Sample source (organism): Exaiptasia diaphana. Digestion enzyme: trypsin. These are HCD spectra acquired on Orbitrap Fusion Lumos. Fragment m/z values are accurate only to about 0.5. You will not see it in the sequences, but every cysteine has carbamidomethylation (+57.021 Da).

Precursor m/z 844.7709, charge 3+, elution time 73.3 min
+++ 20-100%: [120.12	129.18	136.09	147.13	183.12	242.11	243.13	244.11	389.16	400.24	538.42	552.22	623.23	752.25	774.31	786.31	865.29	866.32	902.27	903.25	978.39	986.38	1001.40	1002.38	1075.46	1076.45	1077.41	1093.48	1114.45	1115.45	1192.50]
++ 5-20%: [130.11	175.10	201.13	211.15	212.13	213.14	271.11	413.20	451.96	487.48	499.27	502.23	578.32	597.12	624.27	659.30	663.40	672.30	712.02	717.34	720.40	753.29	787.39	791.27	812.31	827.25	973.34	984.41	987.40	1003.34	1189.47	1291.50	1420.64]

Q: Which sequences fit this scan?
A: KSGGSLEDQVIQTNPILEAYGNAK (0.99)

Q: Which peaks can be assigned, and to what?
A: immonium Y at 136.09; y1 at 147.13; y4 at 389.16; a6 at 502.23; y10++ at 538.42; y5 at 552.22; y6 at 623.23; y6 isotope at 624.27; b7 at 659.30; b13-H2O++ at 663.40; b13++ at 672.30; b14-H2O++ at 720.40; y7 at 752.25; y7 isotope at 753.29; b8 at 774.31; y8 at 865.29; y8 isotope at 866.32; b9 at 902.27; b9 isotope at 903.25; y9 at 978.39; b10-NH3 at 984.41; b10 at 1001.40; b10 isotope at 1002.38; y10 at 1075.46; y10 isotope at 1076.45; b11 at 1114.45; b11 isotope at 1115.45; y11 at 1189.47

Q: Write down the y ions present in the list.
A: y1, y4, y5, y6, y7, y8, y9, y10 and y11.